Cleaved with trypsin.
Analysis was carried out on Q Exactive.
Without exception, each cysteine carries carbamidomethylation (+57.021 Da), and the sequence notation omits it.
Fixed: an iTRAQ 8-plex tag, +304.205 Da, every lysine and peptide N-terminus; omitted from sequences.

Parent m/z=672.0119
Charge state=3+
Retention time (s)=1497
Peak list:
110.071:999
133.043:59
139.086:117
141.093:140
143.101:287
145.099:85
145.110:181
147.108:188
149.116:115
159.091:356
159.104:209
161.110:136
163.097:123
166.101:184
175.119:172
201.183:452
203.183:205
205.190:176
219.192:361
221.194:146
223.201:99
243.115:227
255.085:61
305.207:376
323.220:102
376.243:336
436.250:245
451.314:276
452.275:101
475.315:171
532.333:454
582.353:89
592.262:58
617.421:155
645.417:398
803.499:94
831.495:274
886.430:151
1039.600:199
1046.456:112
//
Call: AVGIWHCGSCMK [secure, 99%]
Chemical formula: C73[13C]14H140N24[15N]2O22S3; Calculated mass: 2013.0208 Da; Mass error: -3.4 ppm; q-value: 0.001; Precursor neutral mass: 2013.014 Da; Order taken from the database: G8-C10
Peak identities:
110.071  imm. H
133.043  imm. C(cam)
159.091  imm. W
305.207  intact tag
376.243  b1
451.314  y1
475.315  b2
532.333  b3
582.353  y2
592.262  y7^2
617.421  a4
645.417  b4
803.499  a5
831.495  b5
886.430  y5
1046.456  y6